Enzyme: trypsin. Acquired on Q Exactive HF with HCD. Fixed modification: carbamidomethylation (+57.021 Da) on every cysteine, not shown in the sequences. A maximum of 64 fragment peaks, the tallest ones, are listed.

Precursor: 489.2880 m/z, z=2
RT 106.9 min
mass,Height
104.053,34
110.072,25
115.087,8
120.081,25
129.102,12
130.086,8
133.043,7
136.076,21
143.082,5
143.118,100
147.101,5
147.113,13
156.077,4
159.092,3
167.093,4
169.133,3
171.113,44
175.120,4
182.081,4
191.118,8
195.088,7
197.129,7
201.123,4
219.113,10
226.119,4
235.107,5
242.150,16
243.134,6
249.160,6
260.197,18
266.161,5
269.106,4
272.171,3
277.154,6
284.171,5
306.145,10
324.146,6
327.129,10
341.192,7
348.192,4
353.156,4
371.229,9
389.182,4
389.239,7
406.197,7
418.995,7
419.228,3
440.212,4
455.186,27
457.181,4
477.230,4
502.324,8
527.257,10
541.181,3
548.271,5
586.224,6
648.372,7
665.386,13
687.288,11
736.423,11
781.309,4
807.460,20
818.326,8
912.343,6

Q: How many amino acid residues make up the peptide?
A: Length: 9 residues.

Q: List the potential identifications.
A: GLAAYLELK (confident, 99%)

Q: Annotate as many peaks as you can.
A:
147.113,y1
260.197,y2
389.239,y3
502.324,y4
665.386,y5
736.423,y6
807.460,y7
171.113,b2
242.150,b3
129.102,y1-H2O
130.086,y1-NH3
371.229,y3-H2O
143.118,a2
115.087,internal-AA-CO
143.082,internal-AA
235.107,internal-AY
243.134,internal-LE
249.160,internal-YL-CO
277.154,internal-YL
306.145,internal-AAY
348.192,internal-AYL
406.197,internal-YLE
419.228,internal-LAAY
477.230,internal-AYLE
136.076,immonium Y

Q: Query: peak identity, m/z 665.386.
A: That's y5 at m/z 665.386, in other words the last 5 residues (YLELK), charge 1+.